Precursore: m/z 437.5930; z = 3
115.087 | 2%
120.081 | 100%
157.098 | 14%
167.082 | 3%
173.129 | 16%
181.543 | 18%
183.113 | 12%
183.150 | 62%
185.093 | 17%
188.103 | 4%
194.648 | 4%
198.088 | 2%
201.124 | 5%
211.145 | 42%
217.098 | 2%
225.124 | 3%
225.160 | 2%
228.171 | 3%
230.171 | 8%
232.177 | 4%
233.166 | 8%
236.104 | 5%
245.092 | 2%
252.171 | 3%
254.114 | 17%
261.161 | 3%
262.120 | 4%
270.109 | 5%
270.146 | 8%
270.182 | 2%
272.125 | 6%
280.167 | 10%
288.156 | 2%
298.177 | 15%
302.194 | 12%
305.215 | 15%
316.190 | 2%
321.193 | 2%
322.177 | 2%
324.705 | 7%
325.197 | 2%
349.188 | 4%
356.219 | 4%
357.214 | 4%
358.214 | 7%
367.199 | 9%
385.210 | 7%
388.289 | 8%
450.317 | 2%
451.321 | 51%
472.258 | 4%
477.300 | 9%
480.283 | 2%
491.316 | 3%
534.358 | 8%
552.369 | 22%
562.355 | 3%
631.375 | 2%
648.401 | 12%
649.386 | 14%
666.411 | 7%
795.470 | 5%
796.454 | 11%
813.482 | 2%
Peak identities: 451.32 (y1 +K[TMTpro]); 552.37 (y2 +T); 666.41 (y3 +N); 813.48 (y4 +F); 201.12 (b2 +IS); 288.16 (b3 +S); 385.21 (b4 +P); 534.36 (y2-H2O); 648.40 (y3-H2O); 649.39 (y3-NH3); 324.71 (y3-H2O++); 325.20 (y3-NH3++); 795.47 (y4-H2O); 796.45 (y4-NH3); 183.11 (b2-H2O); 270.15 (b3-H2O); 367.20 (b4-H2O); 480.28 (b5-H2O); 173.13 (a2); 357.21 (a4); 157.10 (SP-CO internal); 167.08 (SP-H2O internal); 183.15 (PL-CO internal); 185.09 (SP internal); 211.15 (PL internal); 233.17 (LF-CO internal); 254.11 (SSP-H2O internal); 261.16 (LF internal); 262.12 (FN internal); 272.13 (SSP internal); 280.17 (SPL-H2O internal); 298.18 (SPL internal); 358.21 (PLF internal); 472.26 (PLFN internal); 120.08 (immonium F); 305.22 (whole tag)
Candidates:
#1 ISSPLFNTK[TMTpro]	secure, 99%
Chemical formula: C54[13C]7H100N12[15N]2O17; Theoretical neutral mass: 1309.7566 Da; Explained intensity: 81%; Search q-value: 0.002; Organism: Mus musculus; Order taken from the database: I1-S2

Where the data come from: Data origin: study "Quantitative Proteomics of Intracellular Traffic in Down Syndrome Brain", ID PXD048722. Taxon: Mus musculus. The sample: strain: Ts65Dn x B6C3F1 offspring; material: cerebral cortex synaptic fraction; extract: Triton-insoluble synaptic fraction. Enzymatic digestion was performed using trypsin. The instrument in this experiment was Orbitrap Fusion.